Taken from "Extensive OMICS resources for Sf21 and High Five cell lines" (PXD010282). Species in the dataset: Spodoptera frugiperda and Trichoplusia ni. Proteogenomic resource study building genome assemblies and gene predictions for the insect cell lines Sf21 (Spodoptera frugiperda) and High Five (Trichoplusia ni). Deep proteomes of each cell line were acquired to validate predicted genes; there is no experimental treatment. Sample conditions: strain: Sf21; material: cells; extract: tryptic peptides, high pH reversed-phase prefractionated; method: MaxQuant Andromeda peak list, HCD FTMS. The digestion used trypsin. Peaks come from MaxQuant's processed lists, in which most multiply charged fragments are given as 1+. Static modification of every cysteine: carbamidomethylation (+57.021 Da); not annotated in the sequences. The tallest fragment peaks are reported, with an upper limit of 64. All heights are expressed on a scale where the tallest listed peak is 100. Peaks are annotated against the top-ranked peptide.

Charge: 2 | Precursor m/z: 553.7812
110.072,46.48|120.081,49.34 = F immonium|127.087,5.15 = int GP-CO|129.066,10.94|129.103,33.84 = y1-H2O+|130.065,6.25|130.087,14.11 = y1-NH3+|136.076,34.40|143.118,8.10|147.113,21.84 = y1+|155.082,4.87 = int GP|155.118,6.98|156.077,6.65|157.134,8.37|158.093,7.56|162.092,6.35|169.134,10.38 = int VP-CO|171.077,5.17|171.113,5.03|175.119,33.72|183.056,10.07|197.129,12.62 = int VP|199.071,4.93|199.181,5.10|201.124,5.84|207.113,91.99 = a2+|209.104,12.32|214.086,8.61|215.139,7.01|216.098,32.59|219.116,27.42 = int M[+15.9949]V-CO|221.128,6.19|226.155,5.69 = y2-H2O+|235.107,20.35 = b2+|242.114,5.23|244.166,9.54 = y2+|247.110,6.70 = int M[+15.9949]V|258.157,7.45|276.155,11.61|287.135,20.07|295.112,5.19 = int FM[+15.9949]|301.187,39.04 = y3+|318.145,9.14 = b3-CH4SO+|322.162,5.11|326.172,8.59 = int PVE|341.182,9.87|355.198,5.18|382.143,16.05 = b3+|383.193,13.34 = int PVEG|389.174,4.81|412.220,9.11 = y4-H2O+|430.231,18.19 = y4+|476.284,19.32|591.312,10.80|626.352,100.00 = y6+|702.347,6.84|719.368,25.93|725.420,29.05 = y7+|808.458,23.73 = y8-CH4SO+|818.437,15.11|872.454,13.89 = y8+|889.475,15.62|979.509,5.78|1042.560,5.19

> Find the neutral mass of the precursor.
By the relation M = (m/z − 1.00728) × 2, M is 1105.548 Da.

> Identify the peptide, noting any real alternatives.
SFM[+15.9949]VPVEGPK (prob. 0.99)

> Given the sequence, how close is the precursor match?
theoretical_mz=553.7812; error=+0.1 ppm.

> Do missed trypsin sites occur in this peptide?
It has none.